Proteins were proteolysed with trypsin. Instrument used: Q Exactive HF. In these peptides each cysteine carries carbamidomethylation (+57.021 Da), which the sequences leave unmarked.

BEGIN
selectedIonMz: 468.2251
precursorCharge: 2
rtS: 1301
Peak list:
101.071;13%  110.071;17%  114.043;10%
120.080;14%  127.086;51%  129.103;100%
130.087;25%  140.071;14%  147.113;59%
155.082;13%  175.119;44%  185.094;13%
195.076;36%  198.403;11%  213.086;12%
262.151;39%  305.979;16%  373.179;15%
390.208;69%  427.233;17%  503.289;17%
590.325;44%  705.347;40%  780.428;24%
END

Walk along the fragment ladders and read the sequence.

The precursor at m/z 468.2251, charge 2+, has a neutral mass of 934.436 Da.

The y series is read from the C-terminus and starts from water plus a proton (19.018):
y1 175.119: +156.101 = R
y2 262.151: +87.032 = S
y3 390.208: +128.057 = Q
y4 503.289: +113.081 = L/I
y5 590.325: +87.036 = S
y6 705.347: +115.022 = D
From the last y ion to the intact peptide (MH+): 230.10 = a gap that may be E + T, or M + V (this step gives no order)

Result: [gap 230.10]DSLQSR, incomplete where a mass is shown. Leu and Ile weigh the same, so both are written L.

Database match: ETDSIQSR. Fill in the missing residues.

230.10 Da is ET, whose residues add up to 230.090.
The whole peptide comes to 934.436 Da, against 934.436 measured.

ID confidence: very high, 99%
Marked peaks: y3 390.208, y1 175.119, y5 590.325, y6 705.347, y2 262.151, y4 503.289, y3-NH3 373.179, immonium Q 101.071, b2-H2O 213.086